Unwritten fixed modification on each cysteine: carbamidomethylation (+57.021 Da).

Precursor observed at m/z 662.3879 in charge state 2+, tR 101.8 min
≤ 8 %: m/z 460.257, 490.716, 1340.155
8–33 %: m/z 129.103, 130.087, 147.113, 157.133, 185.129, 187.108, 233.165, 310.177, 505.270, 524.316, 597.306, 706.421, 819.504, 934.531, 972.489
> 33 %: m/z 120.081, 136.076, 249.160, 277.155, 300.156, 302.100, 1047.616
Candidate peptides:
1. YLLDIGNFLKK	0.99
PTMs: none
Elemental formula: C64H102N14O16
Explained intensity: 66%
Cleavages seen: 5 of 10
From protein: Uncharacterized protein (BSQ49_04565, A0A3Q8CYE1)
Residues: 200-210
Measured neutral mass: 1322.761 Da
Order not fixed by the main ion series: Y1-L2, G6-K10
What each peak is:
147.11: y1
706.42: y6
819.50: y7
934.53: y8
1047.62: y9
524.32: y9^2
277.16: b2
505.27: b4
129.10: y1-H2O
130.09: y1-NH3
249.16: a2
120.08: imm F
136.08: imm Y

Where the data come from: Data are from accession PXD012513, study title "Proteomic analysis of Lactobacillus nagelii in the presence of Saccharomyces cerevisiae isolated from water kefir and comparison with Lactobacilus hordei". Conditions of this sample: organism: Liquorilactobacillus hordei; strain: TMW 1.1822; material: whole culture cells; treatment: none (single culture); time: 10 hour; medium: water kefir medium. For digestion, trypsin was used. Fragmentation: HCD; instrument: Q Exactive HF.